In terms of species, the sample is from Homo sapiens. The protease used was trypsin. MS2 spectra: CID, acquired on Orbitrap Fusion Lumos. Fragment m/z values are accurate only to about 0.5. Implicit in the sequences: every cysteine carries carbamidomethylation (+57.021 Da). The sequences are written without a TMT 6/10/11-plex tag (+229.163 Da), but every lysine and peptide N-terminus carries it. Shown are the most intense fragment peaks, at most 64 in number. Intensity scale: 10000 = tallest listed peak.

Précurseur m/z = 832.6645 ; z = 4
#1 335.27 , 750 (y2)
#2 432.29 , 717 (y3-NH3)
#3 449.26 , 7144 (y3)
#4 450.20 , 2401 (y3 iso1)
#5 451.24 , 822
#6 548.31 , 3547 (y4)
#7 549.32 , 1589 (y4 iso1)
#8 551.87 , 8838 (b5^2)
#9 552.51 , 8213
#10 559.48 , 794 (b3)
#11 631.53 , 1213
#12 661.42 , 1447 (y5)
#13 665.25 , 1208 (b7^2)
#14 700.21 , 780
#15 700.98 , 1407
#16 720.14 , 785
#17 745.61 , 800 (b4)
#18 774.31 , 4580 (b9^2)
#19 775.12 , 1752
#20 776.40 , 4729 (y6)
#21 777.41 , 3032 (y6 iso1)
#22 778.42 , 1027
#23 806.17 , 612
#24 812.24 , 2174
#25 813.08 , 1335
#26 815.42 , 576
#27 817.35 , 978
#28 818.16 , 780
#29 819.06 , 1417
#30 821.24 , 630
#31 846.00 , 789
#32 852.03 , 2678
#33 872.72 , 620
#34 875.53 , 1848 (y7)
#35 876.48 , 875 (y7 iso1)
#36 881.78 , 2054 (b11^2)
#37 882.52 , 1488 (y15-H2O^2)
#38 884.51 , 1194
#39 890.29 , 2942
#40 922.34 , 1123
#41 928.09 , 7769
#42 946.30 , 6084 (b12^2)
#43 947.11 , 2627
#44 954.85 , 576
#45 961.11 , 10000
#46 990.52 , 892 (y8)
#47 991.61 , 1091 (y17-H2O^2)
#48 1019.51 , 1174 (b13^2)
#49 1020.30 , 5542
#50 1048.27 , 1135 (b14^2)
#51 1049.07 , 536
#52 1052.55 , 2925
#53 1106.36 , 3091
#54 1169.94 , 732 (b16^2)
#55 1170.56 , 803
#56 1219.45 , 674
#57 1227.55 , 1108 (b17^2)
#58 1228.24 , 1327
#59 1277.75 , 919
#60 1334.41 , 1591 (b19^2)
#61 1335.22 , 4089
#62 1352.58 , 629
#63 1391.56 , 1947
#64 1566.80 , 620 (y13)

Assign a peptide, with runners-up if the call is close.
SELWKPEAFSQEFGDQDVDLVNCR (prob. 99%)

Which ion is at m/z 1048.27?
The ion observed at m/z 1048.27 is b14^2. It represents the first 14 residues (SELWKPEAFSQEFG), charge 2+.

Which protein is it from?
Lysine-specific demethylase 3B (KDM3B, Q7LBC6), residues 1426 to 1449.